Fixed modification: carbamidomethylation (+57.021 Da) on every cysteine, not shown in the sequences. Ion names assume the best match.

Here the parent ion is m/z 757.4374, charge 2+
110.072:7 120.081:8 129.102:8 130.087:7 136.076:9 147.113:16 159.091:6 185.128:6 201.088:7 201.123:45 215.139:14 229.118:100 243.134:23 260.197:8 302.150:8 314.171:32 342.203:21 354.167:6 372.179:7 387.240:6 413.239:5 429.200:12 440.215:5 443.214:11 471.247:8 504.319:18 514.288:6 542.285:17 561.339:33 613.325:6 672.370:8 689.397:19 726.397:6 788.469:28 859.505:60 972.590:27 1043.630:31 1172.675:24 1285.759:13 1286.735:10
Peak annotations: 147.113: y1 +K, 260.197: y2 +I, 504.319: y4 +PF, 561.339: y5 +G, 689.397: y6 +Q, 788.469: y7 +V, 859.505: y8 +A, 972.590: y9 +I, 1043.630: y10 +A, 1172.675: y11 +E, 1285.759: y12 +I, 229.118: b2 +VE, 342.203: b3 +I, 471.247: b4 +E, 542.285: b5 +A, 726.397: b7 +IA, 129.102: y1-H2O, 130.087: y1-NH3, 672.370: y6-NH3, 201.123: a2, 514.288: a5, 185.128: int AI, 201.088: int EA, 215.139: int EI-CO, 243.134: int EI, 302.150: int GPF, 314.171: int IEA, 354.167: int EIE-H2O, 372.179: int EIE, 443.214: int EIEA, 120.081: imm(F)
Candidate: VEIEAIAVQGPFIK (99%)
Formula: C71H116N16O20; Mass error: +3.3 ppm; Share of listed intensity explained: 90%; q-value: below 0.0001; Source protein: 2-iminobutanoate/2-iminopropanoate deaminase (Rida, P52760); Location: 121-134; Species: Mus musculus; Observed mass: 1512.860 Da; Residues the ladder does not order: V1-E2, P11-F12

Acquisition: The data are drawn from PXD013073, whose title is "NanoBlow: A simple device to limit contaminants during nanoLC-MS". The biological source of the sample is Mus musculus. Enzymatic digestion was performed using trypsin. Note that the data were acquired on Q Exactive with HCD fragmentation.